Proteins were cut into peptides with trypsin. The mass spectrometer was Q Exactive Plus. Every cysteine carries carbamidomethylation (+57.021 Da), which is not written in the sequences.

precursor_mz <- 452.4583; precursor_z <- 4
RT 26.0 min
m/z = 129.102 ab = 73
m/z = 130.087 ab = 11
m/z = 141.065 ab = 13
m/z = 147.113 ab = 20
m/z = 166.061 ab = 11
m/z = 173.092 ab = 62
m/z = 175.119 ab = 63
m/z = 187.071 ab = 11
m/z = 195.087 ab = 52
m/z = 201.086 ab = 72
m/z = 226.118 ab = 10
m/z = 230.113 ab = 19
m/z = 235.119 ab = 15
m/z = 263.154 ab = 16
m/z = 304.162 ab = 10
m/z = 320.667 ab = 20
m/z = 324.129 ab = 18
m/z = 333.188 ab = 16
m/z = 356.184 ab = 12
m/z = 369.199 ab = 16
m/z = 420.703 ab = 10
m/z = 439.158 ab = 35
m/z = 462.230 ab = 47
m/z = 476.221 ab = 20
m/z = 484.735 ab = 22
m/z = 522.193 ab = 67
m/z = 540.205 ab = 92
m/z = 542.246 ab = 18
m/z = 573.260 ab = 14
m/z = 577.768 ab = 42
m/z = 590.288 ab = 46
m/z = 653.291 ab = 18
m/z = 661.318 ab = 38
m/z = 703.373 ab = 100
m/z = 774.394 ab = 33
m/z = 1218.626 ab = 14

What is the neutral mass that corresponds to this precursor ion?
1805.804 Da, calculated as (m/z − 1.00728) × 4.

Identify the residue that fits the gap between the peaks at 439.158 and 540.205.
Gap 101.047: threonine (T), residue mass 101.048.

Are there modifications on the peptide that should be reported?
Yes. Modification(s): deamidation on N12.

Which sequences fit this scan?
GHEDTIADQEAN[Deamidated]RHGR 99%

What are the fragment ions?
mz,ion
173.092,EA-CO internal
175.119,y1
187.071,AD internal
195.087,b2
201.086,EA internal
263.154,y4++
320.667,y5++
324.129,b3
356.184,y6++
369.199,y3
420.703,y7++
439.158,b4
476.221,y8-NH3++
484.735,y8++
522.193,b5-H2O
540.205,b5
542.246,y9++
577.768,y10++
653.291,b6